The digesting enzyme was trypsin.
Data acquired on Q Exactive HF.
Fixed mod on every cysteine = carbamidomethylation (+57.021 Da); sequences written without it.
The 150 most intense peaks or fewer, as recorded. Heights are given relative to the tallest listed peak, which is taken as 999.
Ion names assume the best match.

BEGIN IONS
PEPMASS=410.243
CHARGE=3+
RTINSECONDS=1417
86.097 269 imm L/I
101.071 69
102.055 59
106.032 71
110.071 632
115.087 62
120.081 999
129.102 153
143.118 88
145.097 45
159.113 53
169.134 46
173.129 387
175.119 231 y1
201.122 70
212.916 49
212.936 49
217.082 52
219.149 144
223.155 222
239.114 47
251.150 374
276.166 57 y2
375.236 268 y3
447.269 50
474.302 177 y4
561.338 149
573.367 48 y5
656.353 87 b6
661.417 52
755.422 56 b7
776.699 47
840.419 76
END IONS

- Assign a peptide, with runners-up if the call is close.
  M[Oxidation]LRPAAVVVTR - 90%

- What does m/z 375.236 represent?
  The peak at m/z 375.236 is the ion y3, which here means the last 3 residues (VTR), charge 1+.

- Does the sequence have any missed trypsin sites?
  None.

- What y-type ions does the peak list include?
  y1, y2, y3, y4 and y5.

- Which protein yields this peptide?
  Protein GrpE (grpE_1, A0A4Y4B639, Microbacterium maritypicum), residues 164 to 174.